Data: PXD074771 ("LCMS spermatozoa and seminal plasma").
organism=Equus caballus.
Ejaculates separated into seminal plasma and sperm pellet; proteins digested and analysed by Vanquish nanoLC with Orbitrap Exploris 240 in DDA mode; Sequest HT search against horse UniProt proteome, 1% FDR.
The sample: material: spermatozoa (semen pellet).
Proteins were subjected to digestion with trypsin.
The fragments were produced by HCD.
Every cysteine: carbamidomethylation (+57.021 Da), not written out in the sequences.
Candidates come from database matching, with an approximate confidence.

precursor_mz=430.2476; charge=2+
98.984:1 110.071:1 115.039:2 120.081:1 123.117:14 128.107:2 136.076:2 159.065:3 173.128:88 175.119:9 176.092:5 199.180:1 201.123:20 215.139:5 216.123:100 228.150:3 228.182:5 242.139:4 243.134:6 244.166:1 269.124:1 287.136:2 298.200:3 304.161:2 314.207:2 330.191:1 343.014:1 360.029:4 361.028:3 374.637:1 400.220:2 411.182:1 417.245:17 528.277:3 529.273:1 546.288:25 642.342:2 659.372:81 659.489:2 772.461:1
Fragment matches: 175.119 [y1], 304.161 [y2], 417.245 [y3], 546.288 [y4], 659.372 [y5], 330.191 [y5^2], 772.461 [y6], 201.123 [b2], 314.207 [b3], 287.136 [y2-NH3], 400.220 [y3-NH3], 528.277 [y4-H2O], 642.342 [y5-NH3], 173.128 [a2], 215.139 [int(LE-CO)], 243.134 [int(LE)]
Candidate peptides:
* SILELER - 0.70
* SLLEIER - 0.30
Leucine and isoleucine cannot be told apart here.